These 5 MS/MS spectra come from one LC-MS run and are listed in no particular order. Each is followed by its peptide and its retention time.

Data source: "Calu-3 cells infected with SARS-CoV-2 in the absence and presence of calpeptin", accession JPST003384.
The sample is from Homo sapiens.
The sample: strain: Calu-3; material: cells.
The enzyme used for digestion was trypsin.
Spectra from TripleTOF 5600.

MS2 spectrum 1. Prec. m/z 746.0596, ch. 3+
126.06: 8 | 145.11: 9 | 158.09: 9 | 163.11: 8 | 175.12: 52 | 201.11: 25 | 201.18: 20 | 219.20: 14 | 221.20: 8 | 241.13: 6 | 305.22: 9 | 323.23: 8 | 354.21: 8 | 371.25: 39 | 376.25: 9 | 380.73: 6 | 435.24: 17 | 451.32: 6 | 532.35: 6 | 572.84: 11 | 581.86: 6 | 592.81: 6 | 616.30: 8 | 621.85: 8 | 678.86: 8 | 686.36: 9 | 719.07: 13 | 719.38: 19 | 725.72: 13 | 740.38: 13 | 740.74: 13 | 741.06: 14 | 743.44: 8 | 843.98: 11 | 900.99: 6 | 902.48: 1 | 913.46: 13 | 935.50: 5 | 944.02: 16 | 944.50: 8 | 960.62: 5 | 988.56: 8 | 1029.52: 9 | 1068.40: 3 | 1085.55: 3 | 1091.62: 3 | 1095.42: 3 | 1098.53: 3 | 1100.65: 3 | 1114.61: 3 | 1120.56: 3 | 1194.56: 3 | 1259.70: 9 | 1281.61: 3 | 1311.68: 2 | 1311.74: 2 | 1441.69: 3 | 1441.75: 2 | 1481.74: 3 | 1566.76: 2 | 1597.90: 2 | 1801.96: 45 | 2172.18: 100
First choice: [iTRAQ8plex]-ARVEVERDNLAEDIM[Oxidation]R
Estimated confidence: 99%
Fragment annotation: 158.09 [y1-NH3]; 175.12 [y1]; 376.25 [b1]; 380.73 [b4^2]; 435.24 [y3]; 532.35 [b2]; 572.84 [b7^2]; 616.30 [y10-NH3^2]; 621.85 [b8-NH3^2]; 678.86 [b9-NH3^2]; 740.38 [precursor-NH3^3]; 743.44 [b4-NH3]; 988.56 [b6]; 1259.70 [b8]; 1801.96 [b13]
tR = 37.6 min

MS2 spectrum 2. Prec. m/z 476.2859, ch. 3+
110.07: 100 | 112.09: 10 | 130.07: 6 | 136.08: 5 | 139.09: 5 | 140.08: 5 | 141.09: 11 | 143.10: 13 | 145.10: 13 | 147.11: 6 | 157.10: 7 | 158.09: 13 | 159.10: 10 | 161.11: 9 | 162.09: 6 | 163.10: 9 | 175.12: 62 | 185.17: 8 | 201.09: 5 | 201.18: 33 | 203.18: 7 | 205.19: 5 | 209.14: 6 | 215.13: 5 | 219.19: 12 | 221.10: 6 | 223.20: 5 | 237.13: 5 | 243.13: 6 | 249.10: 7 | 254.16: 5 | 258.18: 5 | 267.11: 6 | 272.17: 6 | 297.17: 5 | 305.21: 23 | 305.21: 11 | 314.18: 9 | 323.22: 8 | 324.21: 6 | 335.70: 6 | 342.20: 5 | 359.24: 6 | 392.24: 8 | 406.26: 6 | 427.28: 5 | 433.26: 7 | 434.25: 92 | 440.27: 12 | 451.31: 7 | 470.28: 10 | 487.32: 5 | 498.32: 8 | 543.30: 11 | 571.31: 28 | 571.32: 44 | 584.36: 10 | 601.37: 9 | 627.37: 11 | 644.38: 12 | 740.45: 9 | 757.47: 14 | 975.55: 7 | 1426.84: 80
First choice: [iTRAQ8plex]-EHVIEALRR
Estimated confidence: 98%
Fragment annotation: 110.07 [Imm-H]; 112.09 [Imm-R-NH3]; 175.12 [y1]; 201.09 [internal-EA]; 209.14 [internal-HV-CO]; 237.13 [internal-HV]; 243.13 [internal-IE]; 305.21 [cleaved tag]; 314.18 [y5-NH3^2]; 335.70 [b3^2]; 342.20 [internal-VIE]; 392.24 [b4^2]; 406.26 [a1]; 427.28 [y3-NH3]; 434.25 [b1]; 470.28 [precursor-H2O^3]; 498.32 [y4-NH3]; 571.31 [b2]; 627.37 [y5-NH3]; 644.38 [y5]; 740.45 [y6-NH3]; 757.47 [y6]; 1426.84 [precursor]
tR = 36.6 min

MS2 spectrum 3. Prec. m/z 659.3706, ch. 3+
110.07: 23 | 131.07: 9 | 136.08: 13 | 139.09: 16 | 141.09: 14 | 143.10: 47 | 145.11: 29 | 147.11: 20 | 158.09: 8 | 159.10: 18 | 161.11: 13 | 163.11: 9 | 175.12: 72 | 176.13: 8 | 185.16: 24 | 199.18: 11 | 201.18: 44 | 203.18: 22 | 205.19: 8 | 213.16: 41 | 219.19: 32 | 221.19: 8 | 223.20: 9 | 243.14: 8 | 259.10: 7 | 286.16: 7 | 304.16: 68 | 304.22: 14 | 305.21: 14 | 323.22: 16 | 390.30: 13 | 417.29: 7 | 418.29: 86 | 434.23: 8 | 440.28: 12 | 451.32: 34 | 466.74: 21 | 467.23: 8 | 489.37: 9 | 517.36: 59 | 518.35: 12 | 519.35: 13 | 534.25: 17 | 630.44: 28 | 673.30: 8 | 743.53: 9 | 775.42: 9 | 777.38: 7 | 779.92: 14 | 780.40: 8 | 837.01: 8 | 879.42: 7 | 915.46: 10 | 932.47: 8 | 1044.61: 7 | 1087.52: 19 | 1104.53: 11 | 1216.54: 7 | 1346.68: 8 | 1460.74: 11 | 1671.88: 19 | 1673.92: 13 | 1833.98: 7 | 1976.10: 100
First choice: [iTRAQ8plex]-LVIIEGDLERTEER
Estimated confidence: 99%
Fragment annotation: 158.09 [y1-NH3]; 175.12 [y1]; 304.16 [y2]; 305.21 [cleaved tag]; 390.30 [a1]; 418.29 [b1]; 466.74 [y7^2]; 489.37 [a2]; 517.36 [b2]; 534.25 [y4]; 630.44 [b3]; 743.53 [b4]; 779.92 [y13^2]; 915.46 [y7-NH3]; 932.47 [y7]; 1044.61 [b7]; 1087.52 [y9-NH3]; 1104.53 [y9]; 1216.54 [y10-NH3]; 1976.10 [precursor]
tR = 57.4 min

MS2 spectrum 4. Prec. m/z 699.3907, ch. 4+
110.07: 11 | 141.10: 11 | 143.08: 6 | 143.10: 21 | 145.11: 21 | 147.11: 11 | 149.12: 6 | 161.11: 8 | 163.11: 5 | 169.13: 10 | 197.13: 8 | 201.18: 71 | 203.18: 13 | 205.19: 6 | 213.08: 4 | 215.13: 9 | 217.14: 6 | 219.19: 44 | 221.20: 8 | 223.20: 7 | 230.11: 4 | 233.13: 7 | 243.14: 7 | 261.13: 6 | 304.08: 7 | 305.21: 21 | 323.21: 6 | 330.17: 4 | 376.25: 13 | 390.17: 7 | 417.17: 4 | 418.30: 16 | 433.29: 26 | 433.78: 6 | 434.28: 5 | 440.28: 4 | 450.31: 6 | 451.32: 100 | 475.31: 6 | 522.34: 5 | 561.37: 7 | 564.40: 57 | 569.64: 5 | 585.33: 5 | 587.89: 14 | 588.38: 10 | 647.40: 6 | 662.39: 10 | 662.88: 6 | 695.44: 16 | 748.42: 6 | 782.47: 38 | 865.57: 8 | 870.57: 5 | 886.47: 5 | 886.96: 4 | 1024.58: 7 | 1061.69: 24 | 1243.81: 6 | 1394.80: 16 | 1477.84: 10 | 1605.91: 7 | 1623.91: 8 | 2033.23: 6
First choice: [iTRAQ8plex]-AGK[iTRAQ8plex]PVIC[Methylthio]ATQM[Oxidation]LESMIK[iTRAQ8plex]
Estimated confidence: 99%
Fragment annotation: 169.13 [internal-PV-CO]; 197.13 [internal-PV]; 230.11 [internal-TQ]; 305.21 [cleaved tag]; 376.25 [b1]; 433.29 [b3^2]; 451.32 [y1]; 522.34 [b5-H2O^2]; 564.40 [y2]; 587.89 [b6^2]; 662.39 [b7^2]; 695.44 [y3]; 782.47 [y4]; 865.57 [b3]; 1061.69 [b5]; 1394.80 [b8]; 1477.84 [b9-H2O]; 1605.91 [b10-H2O]; 1623.91 [b10]
tR = 58.3 min

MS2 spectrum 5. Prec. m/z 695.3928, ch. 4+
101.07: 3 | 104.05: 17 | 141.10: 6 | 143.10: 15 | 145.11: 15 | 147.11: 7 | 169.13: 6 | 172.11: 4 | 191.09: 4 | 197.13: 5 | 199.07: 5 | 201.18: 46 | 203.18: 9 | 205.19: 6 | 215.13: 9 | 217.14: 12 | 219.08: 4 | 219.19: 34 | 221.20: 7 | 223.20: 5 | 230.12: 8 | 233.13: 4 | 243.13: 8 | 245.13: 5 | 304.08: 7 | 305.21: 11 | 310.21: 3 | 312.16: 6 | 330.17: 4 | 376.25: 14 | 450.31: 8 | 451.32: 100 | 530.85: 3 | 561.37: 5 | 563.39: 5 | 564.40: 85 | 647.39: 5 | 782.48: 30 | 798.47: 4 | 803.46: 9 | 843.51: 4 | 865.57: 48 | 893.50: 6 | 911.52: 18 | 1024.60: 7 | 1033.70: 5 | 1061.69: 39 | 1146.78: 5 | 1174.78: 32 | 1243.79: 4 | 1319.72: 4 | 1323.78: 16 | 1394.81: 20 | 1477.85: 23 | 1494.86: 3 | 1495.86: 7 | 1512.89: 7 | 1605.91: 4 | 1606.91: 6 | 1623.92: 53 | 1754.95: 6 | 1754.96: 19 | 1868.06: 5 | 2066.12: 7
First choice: [iTRAQ8plex]-AGK[iTRAQ8plex]PVIC[Methylthio]ATQMLESMIK[iTRAQ8plex]
Estimated confidence: 99%
Fragment annotation: 101.07 [Imm-Q]; 104.05 [Imm-M]; 169.13 [internal-PV-CO]; 191.09 [internal-SM-CO]; 197.13 [internal-PV]; 217.14 [internal-ML-CO]; 219.08 [internal-SM]; 230.12 [internal-TQ]; 243.13 [internal-LE]; 245.13 [internal-ML]; 305.21 [cleaved tag]; 310.21 [internal-PVI]; 312.16 [internal-LES-H2O]; 330.17 [internal-LES]; 376.25 [b1]; 451.32 [y1]; 564.40 [y2]; 782.48 [y4]; 803.46 [b10-H2O^2]; 865.57 [b3]; 893.50 [y5-H2O]; 911.52 [y5]; 1024.60 [y6]; 1033.70 [a5]; 1061.69 [b5]; 1146.78 [a6]; 1174.78 [b6]; 1323.78 [b7]; 1394.81 [b8]; 1477.85 [b9-H2O]; 1495.86 [b9]; 1605.91 [b10-H2O]; 1606.91 [b10-H2O 13C]; 1623.92 [b10]; 1754.96 [b11]; 2066.12 [b14-H2O]
tR = 66.8 min